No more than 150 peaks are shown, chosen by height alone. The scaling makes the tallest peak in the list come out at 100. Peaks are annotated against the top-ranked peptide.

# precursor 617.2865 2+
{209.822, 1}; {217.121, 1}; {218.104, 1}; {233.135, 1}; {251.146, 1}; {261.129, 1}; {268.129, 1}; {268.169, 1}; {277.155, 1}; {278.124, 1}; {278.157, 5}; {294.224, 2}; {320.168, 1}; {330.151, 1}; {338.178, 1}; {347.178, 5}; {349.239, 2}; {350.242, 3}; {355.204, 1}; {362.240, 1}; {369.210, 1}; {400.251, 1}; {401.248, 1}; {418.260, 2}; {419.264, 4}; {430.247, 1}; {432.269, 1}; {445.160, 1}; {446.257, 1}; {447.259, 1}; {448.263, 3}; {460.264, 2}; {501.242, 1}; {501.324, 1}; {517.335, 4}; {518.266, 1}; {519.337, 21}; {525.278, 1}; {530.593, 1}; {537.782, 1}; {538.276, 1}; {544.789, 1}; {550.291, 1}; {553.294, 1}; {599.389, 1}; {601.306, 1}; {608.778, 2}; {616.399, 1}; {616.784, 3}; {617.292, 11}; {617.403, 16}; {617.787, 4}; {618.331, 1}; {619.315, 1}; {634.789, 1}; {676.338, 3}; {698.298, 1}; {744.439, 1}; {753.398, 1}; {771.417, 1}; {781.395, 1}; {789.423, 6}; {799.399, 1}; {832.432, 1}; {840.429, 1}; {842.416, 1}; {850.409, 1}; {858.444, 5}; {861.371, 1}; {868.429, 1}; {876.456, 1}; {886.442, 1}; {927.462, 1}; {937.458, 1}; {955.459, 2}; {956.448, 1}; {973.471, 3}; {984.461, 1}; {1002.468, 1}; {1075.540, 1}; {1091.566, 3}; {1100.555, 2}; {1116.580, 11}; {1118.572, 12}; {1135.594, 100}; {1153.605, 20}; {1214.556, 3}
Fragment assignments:
y_2 +SR[Label:13C(6)]	268.169
y_3 +S	355.204
y_4 +Y	518.266
y_5 +T	619.315
y_6 +G	676.338
y_7 +L	789.423
b_2 +R[Label:13C(6)]D	278.157
b_3 +S[Phospho]	445.160
y_2-NH3	251.146
y_3-NH3	338.178
y_4-NH3	501.242
y_5-H2O	601.306
y_7-H2O	771.417
y_8-H3PO4	858.444
y_9-H3PO4	973.471
b_2-NH3	261.129
b_3-H3PO4	347.178
b_4-H3PO4	460.264
b_6-H2O	698.298
b_7-H3PO4	781.395
b_7-H2O	861.371
b_8-H3PO4	868.429
b_9-H3PO4	955.459
precursor-NH3++	608.778
Putative IDs:
1. R[Label:13C(6)]DS[Phospho]LGTYSSR[Label:13C(6)] - very strong, 99%
Elemental formula: C34[13C]12H77N16O21P | Precursor error: -0.4 ppm | Explained intensity: 14% | Order not fixed by the main ion series: R1-D2, S9-R10

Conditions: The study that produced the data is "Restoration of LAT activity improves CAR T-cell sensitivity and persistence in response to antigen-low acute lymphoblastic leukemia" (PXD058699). The sample was sourced from Homo sapiens. enzyme=trypsin. Acquisition instrument: Q Exactive HF-X. The peak lists were processed by MaxQuant, which moves fragments of known charge to their 1+ m/z.